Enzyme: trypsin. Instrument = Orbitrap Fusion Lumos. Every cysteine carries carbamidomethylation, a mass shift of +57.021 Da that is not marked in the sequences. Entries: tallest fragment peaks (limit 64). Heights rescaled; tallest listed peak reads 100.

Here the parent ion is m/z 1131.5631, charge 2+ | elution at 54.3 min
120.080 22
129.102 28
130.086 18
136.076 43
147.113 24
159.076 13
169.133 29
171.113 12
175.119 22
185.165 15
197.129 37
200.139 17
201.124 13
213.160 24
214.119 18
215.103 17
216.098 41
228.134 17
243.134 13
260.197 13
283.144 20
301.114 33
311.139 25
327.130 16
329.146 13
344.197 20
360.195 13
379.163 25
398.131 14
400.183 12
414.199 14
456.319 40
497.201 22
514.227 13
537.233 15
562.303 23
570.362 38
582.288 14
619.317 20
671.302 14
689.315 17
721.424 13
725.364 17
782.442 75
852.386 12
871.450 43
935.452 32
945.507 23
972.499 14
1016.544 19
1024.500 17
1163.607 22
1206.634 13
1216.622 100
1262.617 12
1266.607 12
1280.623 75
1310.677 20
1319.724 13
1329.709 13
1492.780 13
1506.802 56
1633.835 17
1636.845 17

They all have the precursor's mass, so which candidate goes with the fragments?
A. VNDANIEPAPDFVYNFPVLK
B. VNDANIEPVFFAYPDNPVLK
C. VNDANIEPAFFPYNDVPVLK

Which one? B, VNDANIEPVFFAYPDNPVLK.

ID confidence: 90%
Marked peaks: 782.44 y7+, 1506.80 y13+, 136.08 imm. Y, 456.32 y4+, 570.36 y5+, 301.11 int NDA, 935.45 b9-NH3+, 129.10 y1-H2O+, 311.14 b3-H2O+, 147.11 y1+, 562.30 int PVFFA, 945.51 y8+, 1163.61 y10+, 120.08 imm. F, 497.20 b5-NH3+, 1310.68 y11+, 344.20 int PVF, 1016.54 y9+, 214.12 b2+, 130.09 y1-NH3+, 725.36 int PVFFAY, 327.13 int PDN, 414.20 int DANI, 329.15 b3+, 514.23 b5+, 260.20 y2+, 400.18 b4+